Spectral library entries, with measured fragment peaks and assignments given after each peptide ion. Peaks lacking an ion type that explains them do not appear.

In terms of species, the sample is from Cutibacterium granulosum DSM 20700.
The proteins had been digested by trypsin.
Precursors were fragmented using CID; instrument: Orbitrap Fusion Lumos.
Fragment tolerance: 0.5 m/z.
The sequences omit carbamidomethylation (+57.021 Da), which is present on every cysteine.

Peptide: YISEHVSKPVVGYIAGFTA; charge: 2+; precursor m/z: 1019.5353
448.21;21 <y(5)-H2O>
579.35;30 <y(6)>
630.34;36 <b(5)>
701.40;23 <a(6)>
729.46;77 <b(6)>
799.46;33 <y(8)>
816.35;56 <b(7)>
817.31;30 <b(7)+i>
898.46;34 <y(9)>
926.54;27 <b(8)-H2O>
944.67;100 <b(8)>
945.60;31 <b(8)+i>
1010.71;78 <precursor-H2O(2+)>
1094.73;67 <y(11)>
1140.69;59 <b(10)>
1141.84;40 <b(10)+i>
1239.80;80 <b(11)>
1240.76;48 <b(11)+i>
1309.81;33 <y(13)>
1408.97;24 <y(14)>
1459.88;25 <b(13)>
1572.91;42 <b(14)>
Estimated confidence: confident, 99%